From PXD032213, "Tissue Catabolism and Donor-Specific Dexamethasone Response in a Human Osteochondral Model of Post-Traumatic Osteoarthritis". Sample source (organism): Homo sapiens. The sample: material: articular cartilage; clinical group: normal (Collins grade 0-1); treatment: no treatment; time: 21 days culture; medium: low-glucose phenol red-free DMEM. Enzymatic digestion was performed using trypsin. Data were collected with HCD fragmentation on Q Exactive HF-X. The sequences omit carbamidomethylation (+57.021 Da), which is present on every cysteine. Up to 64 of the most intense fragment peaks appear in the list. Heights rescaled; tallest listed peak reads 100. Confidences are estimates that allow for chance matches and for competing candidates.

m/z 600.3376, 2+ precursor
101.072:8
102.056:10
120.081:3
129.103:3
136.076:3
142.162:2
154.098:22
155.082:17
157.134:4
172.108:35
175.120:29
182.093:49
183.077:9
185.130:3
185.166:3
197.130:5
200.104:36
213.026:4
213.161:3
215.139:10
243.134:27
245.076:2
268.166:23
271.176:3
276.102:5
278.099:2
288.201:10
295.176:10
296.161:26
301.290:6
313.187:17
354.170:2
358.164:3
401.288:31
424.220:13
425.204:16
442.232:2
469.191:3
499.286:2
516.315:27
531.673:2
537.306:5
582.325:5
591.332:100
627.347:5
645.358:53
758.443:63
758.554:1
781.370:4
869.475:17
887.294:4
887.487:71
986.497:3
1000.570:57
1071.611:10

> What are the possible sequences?
QAIELEDLLR
Reliability: confident
Alternative assignments: none close

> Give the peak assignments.
591.332 → precursor-H2O^2
887.487 → y7
758.443 → y6
1000.570 → y8
645.358 → y5
182.093 → b2-H2O
200.104 → b2
172.108 → a2
401.288 → y3
175.120 → y1
516.315 → y4
243.134 → int. IE
296.161 → b3-NH3
869.475 → y7-H2O
313.187 → b3
425.204 → b4-NH3
424.220 → b4-H2O
295.176 → b3-H2O
1071.611 → y9
102.056 → Imm-E
215.139 → int. IE-CO
288.201 → y2
183.077 → b2-NH3
101.072 → a1
627.347 → y5-H2O
537.306 → b5-H2O
781.370 → b7-H2O
157.134 → int. AI-CO
358.164 → int. LED
271.176 → y2-NH3
185.130 → int. AI
499.286 → y4-NH3
245.076 → int. ED
442.232 → b4

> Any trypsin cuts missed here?
There are none.

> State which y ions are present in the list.
y1, y2, y3, y4, y5, y6, y7, y8 and y9.

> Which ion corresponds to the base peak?
The ion precursor-H2O^2 gives the peak at m/z 591.332; it corresponds to the whole peptide after loss of water.